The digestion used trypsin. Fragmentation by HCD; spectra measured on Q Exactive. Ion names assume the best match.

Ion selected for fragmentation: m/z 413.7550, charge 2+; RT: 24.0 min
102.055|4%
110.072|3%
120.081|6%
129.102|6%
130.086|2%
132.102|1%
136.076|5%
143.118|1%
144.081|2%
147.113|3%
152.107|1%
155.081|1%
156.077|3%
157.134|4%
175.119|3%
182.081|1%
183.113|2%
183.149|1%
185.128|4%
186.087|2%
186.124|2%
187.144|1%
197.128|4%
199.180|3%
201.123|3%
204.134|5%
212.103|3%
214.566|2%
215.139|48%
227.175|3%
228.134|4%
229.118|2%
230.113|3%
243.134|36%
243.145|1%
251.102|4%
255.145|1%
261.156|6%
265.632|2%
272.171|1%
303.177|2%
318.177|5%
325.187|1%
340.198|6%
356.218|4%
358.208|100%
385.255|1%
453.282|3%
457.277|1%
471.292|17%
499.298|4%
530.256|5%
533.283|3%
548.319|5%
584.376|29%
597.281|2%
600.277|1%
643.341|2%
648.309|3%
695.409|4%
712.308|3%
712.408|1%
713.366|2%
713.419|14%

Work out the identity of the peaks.
- y1 +K, 147.113
- y2 +G, 204.134
- y3 +G, 261.156
- y4 +P, 358.208
- y5 +L, 471.292
- y6 +I, 584.376
- y7 +Q[Deamidated], 713.419
- b2 +LQ[Deamidated], 243.134
- b3 +I, 356.218
- y1-H2O, 129.102
- y1-NH3, 130.086
- y2-H2O, 186.124
- y3-H2O, 243.145
- y4-H2O, 340.198
- a2, 215.139
- internal-PG, 155.081
- internal-IL-CO, 199.180
- internal-PGG, 212.103
- internal-IL, 227.175
- internal-LPGG, 325.187

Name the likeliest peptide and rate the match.
  LQ[Deamidated]ILPGGK (confidence 99%)